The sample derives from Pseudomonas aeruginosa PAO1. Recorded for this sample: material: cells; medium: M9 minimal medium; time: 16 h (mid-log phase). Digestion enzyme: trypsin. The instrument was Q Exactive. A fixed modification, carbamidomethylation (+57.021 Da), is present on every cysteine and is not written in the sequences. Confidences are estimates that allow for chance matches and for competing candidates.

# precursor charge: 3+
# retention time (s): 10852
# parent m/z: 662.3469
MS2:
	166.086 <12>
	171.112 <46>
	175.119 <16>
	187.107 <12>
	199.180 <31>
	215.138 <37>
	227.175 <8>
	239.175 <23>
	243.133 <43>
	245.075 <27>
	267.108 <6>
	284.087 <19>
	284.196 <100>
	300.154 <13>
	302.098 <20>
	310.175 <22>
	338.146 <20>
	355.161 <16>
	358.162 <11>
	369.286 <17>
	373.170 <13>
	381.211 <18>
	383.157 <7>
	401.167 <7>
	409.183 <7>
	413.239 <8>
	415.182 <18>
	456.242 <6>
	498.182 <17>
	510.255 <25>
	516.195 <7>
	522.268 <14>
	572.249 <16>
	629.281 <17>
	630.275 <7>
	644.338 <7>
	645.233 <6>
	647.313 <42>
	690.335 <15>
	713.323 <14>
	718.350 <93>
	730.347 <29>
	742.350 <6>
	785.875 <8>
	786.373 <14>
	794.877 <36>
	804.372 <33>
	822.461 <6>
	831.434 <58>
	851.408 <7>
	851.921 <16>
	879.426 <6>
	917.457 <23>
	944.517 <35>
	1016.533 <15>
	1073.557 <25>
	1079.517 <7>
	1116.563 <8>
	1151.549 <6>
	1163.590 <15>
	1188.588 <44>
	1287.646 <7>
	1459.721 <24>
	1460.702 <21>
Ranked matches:
1. LGLLEGDVDELIAHEAYK [0.99]
PTMs: none | Formula: C89H141N21O30 | Monoisotopic mass: 1984.0153 Da | Error: +1.8 ppm | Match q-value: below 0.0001 | Organism: Pseudomonas aeruginosa | Neutral mass: 1984.019 Da | Residues whose order the peaks leave open: L1-G2, E5-D7, Y17-K18
Assignments: b2 at 171.112; internal LL-CO at 199.180; internal LE-CO at 215.138; internal LL at 227.175; internal LE at 243.133; internal DE at 245.075; internal HE at 267.108; internal EGD-H2O at 284.087; b3 at 284.196; internal LEG at 300.154; internal EGD at 302.098; y2 at 310.175; internal AHE at 338.146; internal DEL at 358.162; y3 at 381.211; internal EGDV at 401.167; internal AHEA at 409.183; internal GLLE at 413.239; internal LEGD at 415.182; y4 at 510.255; y5 at 647.313; y6 at 718.350; y14-H2O++ at 785.875; y14-H2O++ M+1 at 786.373; y14++ at 794.877; y7 at 831.434; y8 at 944.517; y9 at 1073.557; y10 at 1188.588; y11 at 1287.646